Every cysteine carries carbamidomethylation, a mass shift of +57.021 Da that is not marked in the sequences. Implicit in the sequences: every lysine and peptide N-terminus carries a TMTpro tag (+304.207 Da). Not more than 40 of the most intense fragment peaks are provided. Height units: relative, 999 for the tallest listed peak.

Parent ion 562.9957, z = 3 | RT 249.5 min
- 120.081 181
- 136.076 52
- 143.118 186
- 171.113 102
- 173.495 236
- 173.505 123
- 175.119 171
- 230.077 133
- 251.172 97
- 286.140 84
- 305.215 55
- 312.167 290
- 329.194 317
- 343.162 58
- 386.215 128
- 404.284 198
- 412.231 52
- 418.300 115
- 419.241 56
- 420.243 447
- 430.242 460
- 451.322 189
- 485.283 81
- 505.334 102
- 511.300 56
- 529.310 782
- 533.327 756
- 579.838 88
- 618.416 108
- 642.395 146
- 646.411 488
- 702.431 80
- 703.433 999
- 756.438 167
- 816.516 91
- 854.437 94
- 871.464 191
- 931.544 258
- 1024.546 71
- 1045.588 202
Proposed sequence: DLIGIDNLVTPGR [0.99]
PTMs: only the fixed ones
Chemical formula: C68[13C]7H128N18[15N]2O23
Mass error: +0.9 ppm
Share of listed intensity explained: 81%
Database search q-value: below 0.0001
Protein: FERM, ARHGEF and pleckstrin domain-containing protein 1 (Farp1, F8VPU2)
Position in protein: 749-761
Protein's organism: Mus musculus
Order not fixed by the main ion series: P11-G12
Explained peaks:
- 120.081 181 none
- 136.076 52 none
- 143.118 186 int IG-CO
- 171.113 102 int IG
- 173.495 236 none
- 173.505 123 none
- 175.119 171 y1
- 230.077 133 int DN
- 251.172 97 none
- 286.140 84 int GID
- 305.215 55 whole tag
- 312.167 290 y3-NH3
- 329.194 317 y3
- 343.162 58 int IDN
- 386.215 128 none
- 404.284 198 none
- 412.231 52 y4-H2O
- 418.300 115 none
- 419.241 56 none
- 420.243 447 b1
- 430.242 460 y4
- 451.322 189 none
- 485.283 81 none
- 505.334 102 a2
- 511.300 56 y5-H2O
- 529.310 782 y5
- 533.327 756 b2
- 579.838 88 none
- 618.416 108 a3
- 642.395 146 y6
- 646.411 488 b3
- 702.431 80 none
- 703.433 999 b4
- 756.438 167 y7
- 816.516 91 b5
- 854.437 94 y8-NH3
- 871.464 191 y8
- 931.544 258 b6
- 1024.546 71 y10-NH3
- 1045.588 202 b7

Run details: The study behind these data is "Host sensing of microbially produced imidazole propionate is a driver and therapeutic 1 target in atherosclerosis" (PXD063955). Organism: Mus musculus. enzyme=trypsin. Instrument and fragmentation method: Orbitrap Fusion, HCD.